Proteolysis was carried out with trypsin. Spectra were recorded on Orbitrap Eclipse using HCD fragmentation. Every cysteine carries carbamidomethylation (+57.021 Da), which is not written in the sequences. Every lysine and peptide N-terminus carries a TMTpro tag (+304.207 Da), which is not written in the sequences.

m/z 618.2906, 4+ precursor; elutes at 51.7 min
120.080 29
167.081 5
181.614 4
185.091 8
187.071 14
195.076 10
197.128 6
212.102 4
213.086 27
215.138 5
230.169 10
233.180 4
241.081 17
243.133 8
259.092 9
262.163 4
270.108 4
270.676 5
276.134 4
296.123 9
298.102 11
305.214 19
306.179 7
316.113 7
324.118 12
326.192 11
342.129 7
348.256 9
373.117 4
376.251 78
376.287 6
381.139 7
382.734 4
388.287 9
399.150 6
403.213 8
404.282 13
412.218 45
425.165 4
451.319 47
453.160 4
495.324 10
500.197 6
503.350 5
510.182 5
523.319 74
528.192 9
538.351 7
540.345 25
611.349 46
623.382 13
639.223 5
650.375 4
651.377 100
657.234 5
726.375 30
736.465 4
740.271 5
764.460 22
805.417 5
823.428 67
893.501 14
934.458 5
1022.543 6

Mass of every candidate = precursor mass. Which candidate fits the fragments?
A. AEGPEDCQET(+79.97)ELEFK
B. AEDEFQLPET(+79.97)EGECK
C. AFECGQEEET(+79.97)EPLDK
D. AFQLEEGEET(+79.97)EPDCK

D, sequence AFQLEEGEET(+79.97)EPDCK. Compare the matched b and y ions: 2 for A, 4 for B, 3 for C and 12 for D.

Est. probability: 99%
Marked peaks:
- F immonium, 120.080
- PD-28 internal, 185.091
- EG internal, 187.071
- PD internal, 213.086
- LE-28 internal, 215.138
- EE-18 internal, 241.081
- LE internal, 243.133
- EE internal, 259.092
- FQ internal, 276.134
- EEG-18 internal, 298.102
- whole tag, 305.214
- y2^2, 306.179
- EEG internal, 316.113
- EPD-18 internal, 324.118
- EPD internal, 342.129
- a1, 348.256
- PDC internal, 373.117
- b1, 376.251
- y4-18^2, 403.213
- y4^2, 412.218
- y1, 451.319
- a2, 495.324
- b2, 523.319
- y2, 611.349
- a3, 623.382
- b3, 651.377
- y3, 726.375
- a4, 736.465
- b4, 764.460
- y4-18, 805.417
- y4, 823.428
- b5, 893.501
- y5-18, 934.458
- b6, 1022.543